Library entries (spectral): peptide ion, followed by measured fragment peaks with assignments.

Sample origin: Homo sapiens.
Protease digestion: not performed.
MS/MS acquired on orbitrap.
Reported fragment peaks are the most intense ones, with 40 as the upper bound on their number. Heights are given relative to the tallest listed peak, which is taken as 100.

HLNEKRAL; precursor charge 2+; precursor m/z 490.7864
(70.06,7)|(72.08,4)|(84.08,15) = imm. K-NH3|(86.10,10) = imm. L/I|(104.05,6)|(110.07,100) = imm. H
(129.10,18)|(136.08,5)|(138.07,9)|(145.10,5)|(173.09,3)|(175.09,2)
(178.13,5)|(206.13,2)|(218.27,3)|(223.16,51) = a(2)|(251.15,46) = b(2)|(347.18,5) = b(3)-H2O
(359.24,2) = y(3)|(422.26,3) = y(7)++|(481.78,2) = parent-H2O++|(482.27,5) = parent-NH3++|(487.33,15) = y(4)|(494.23,4) = b(4)
(528.29,3) = internal NEKR|(616.38,6) = y(5)|(713.39,5) = y(6)-NH3|(730.42,70) = y(6)|(791.44,3)|(843.51,36) = y(7)
(854.48,3)|(867.49,8)|(891.51,3)|(909.51,4)|(944.53,4)|(980.56,79) = parent
(1057.50,2)|(1170.57,2)|(1220.56,6)|(1333.65,5)
Confidence in the match: almost certain

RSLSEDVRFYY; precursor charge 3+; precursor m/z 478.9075
(102.05,10) = imm. E|(112.09,3) = imm. R-NH3|(115.09,3)|(119.05,10)|(120.08,13) = imm. F|(123.04,4)
(129.10,6)|(130.05,4)|(136.08,100) = imm. Y|(147.04,5)|(165.06,41)|(182.08,46) = y(1)
(199.07,4)|(239.15,5)|(244.14,5) = b(2)|(256.18,6) = internal VR|(269.16,5)|(329.23,7) = a(3)
(357.23,15) = b(3)|(375.25,3)|(403.25,5) = internal VRF|(426.25,13) = b(4)-H2O|(444.26,14) = b(4)|(538.32,20)
(545.30,6) = a(5)|(566.31,11) = internal VRFY|(573.30,11) = b(5)|(648.32,16) = y(4)|(671.30,5) = b(6)-NH3|(688.33,57) = b(6)
(747.38,17) = y(5)|(787.39,4)|(859.43,5)|(862.41,18) = y(6)|(943.50,41) = b(8)|(1062.57,15) = a(9)
(1090.57,18) = b(9)|(1225.64,37) = a(10)|(1253.63,15) = b(10)|(1434.70,18) = parent
Confidence in the match: almost certain